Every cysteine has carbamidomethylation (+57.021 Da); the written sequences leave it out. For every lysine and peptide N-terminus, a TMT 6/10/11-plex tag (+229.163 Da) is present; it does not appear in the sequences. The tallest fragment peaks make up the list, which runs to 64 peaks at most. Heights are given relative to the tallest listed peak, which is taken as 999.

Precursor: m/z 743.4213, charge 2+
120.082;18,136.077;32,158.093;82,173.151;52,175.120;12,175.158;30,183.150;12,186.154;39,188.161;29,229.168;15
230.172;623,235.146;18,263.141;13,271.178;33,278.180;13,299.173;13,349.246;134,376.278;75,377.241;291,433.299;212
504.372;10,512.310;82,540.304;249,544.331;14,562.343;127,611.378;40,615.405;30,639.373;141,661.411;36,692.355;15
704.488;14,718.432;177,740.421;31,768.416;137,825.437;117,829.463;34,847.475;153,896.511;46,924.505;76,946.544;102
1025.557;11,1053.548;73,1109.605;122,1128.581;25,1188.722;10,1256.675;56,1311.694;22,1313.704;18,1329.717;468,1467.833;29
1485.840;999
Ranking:
* FYVEGVEGK, probability 0.99
Modified residues: only the fixed ones; Monoisotopic mass: 1484.8281 Da; Precursor mass error: -0.0 ppm; Explained intensity: 80%; Cleavages seen: 8 of 8; Protein: ABC-type transporter, periplasmic component (H16_A0935, Q0KD40); Residues the ladder does not order: none
Explained peaks:
120.082 imm F
136.077 imm Y
230.172 whole tag
235.146 internal YV-CO
263.141 internal YV
349.246 a1
376.278 y1
377.241 b1
433.299 y2
512.310 a2
540.304 b2
544.331 y3-H2O
562.343 y3
611.378 a3
639.373 b3
661.411 y4
718.432 y5
740.421 a4
768.416 b4
825.437 b5
829.463 y6-H2O
847.475 y6
896.511 a6
924.505 b6
946.544 y7
1025.557 a7
1053.548 b7
1109.605 y8
1485.840 precursor

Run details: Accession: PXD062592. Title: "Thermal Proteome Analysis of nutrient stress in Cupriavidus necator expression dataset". Sample from Cupriavidus necator H16. Recorded for this sample: strain: H16; material: cells. The enzyme used for digestion was trypsin. The experiment used Q Exactive as its mass spectrometer. The peak lists were processed by MaxQuant, which moves fragments of known charge to their 1+ m/z.